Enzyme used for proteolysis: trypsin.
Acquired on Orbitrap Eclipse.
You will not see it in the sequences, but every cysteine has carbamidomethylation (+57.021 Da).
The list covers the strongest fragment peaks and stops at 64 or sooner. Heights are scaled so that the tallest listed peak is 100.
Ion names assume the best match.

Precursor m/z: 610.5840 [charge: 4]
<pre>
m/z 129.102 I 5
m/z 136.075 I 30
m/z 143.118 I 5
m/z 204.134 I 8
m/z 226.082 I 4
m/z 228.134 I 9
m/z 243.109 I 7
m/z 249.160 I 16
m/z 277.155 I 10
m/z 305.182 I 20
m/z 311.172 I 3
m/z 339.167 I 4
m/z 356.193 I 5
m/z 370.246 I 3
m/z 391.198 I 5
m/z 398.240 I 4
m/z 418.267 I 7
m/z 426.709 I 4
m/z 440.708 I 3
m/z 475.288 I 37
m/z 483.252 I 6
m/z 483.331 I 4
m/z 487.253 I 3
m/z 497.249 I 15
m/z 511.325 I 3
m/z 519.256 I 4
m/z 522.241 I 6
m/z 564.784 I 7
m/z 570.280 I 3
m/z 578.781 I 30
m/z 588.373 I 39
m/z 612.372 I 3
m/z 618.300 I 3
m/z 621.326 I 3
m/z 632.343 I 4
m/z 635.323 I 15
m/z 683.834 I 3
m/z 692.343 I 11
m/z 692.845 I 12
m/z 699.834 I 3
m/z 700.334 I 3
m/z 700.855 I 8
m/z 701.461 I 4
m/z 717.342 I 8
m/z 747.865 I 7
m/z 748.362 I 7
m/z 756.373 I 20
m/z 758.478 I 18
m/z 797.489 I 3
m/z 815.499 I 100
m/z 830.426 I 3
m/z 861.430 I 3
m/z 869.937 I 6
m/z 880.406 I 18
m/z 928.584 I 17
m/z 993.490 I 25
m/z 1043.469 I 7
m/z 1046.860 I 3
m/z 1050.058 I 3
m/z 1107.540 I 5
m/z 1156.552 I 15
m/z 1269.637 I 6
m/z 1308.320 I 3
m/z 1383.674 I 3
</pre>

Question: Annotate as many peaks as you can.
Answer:
| m/z | ion |
|---|---|
| 204.134 | y2 +GK |
| 305.182 | y3 +T |
| 418.267 | y4 +L |
| 475.288 | y5 +G |
| 588.373 | y6 +L |
| 701.461 | y7 +I |
| 758.478 | y8 +G |
| 815.499 | y9 +G |
| 928.584 | y10 +L |
| 129.102 | b2^2+ +KK |
| 487.253 | b4 +DD |
| 717.342 | b6 +TE |
| 880.406 | b7 +Y |
| 440.708 | b7^2+ |
| 993.490 | b8 +I |
| 497.249 | b8^2+ |
| 1156.552 | b9 +Y |
| 578.781 | b9^2+ |
| 1269.637 | b10 +L |
| 635.323 | b10^2+ |
| 1383.674 | b11 +N |
| 692.343 | b11^2+ |
| 756.373 | b12^2+ +Q |
| 869.937 | b15^2+ +LGG |
| 797.489 | y9-18 |
| 683.834 | b11-17^2+ |
| 747.865 | b12-17^2+ |
| 861.430 | b15-17^2+ |
| 228.134 | int. LN |
| 243.109 | int. NQ |
| 249.160 | int. YI-28 |
| 277.155 | int. YI |
| 356.193 | int. LNQ |
| 391.198 | int. YLN |
| 519.256 | int. YLNQ |
| 136.075 | Imm-Y |
| 692.845 | b11^2+ isotope |
| 748.362 | b12-17^2+ isotope |

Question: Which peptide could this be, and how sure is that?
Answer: KKDDTEYIYLNQLGGILGLTGK 0.99

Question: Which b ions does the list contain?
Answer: b2, b4, b6, b7, b8, b9, b10, b11, b12 and b15.

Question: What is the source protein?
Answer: Protein TIC110, chloroplastic (TIC110, O24303, Pisum sativum), residues 728 to 749 (other genes whose proteins hold it: 1).

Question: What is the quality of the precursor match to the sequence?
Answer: Theoretical m/z 610.5837; mass error +0.5 ppm.

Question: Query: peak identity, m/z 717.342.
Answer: The m/z 717.342 peak is b6, meaning the first 6 residues (KKDDTE), charge 1+.